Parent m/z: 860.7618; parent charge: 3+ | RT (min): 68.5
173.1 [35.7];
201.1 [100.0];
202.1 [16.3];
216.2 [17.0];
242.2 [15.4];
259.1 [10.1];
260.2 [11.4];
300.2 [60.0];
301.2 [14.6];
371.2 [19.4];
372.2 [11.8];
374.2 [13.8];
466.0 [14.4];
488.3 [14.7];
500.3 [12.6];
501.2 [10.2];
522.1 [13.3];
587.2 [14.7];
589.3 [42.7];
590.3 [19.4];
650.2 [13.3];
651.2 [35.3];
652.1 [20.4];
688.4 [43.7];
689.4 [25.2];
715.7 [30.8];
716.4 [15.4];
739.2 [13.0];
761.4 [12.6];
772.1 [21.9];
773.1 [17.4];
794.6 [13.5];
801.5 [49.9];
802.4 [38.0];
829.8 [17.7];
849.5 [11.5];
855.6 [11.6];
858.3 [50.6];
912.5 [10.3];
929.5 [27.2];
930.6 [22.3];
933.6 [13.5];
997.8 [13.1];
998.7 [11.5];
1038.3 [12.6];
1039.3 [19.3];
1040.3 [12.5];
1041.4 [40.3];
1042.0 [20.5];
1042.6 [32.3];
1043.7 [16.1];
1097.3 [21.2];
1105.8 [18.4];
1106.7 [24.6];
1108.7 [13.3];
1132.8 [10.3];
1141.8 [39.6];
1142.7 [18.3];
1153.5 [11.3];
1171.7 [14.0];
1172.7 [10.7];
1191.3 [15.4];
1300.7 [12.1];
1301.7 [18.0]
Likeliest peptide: AEVAESKC[Trioxidation]GDLEEELKIVTNNLK (probable, 85%); else something else (outside chance, 15%)
Modifications: trioxidation on C8 | Formula: C107H182N28O43S | Mass error: -0.0 ppm | Intensity explained: 62% | Bond coverage: 20 of 22 | From protein: Tropomyosin beta chain (TPM2, P07951) | Stretches of unproven order: A1-E2, L22-K23
Peak identities: 173.1 a2, 201.1 b2, 242.2 y2-H2O, 260.2 y2, 300.2 b3, 371.2 b4, 374.2 y3, 488.3 y4, 500.3 b5, 587.2 b6, 589.3 y5, 590.3 y5 13C, 651.2 y11++, 688.4 y6, 689.4 y6 13C, 715.7 y12++, 772.1 y13++, 801.5 y7, 829.8 y14++, 858.3 y15++, 912.5 y8-NH3, 929.5 y8, 933.6 y16++, 997.8 y17++, 1038.3 b10, 1041.4 y18++, 1042.6 y9, 1043.7 y9 13C, 1105.8 y19++, 1171.7 y10, 1172.7 y10 13C, 1300.7 y11

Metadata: The sample material stems from Homo sapiens. Sample details: material: skeletal muscle biopsy; clinical group: healthy (no neuromuscular disorder); extract: whole tissue protein lysate, tryptic digest. Proteolytic enzyme: trypsin. MS/MS on Orbitrap Fusion Lumos, fragmentation by HCD. MS2 resolution: low (0.5 m/z tolerance).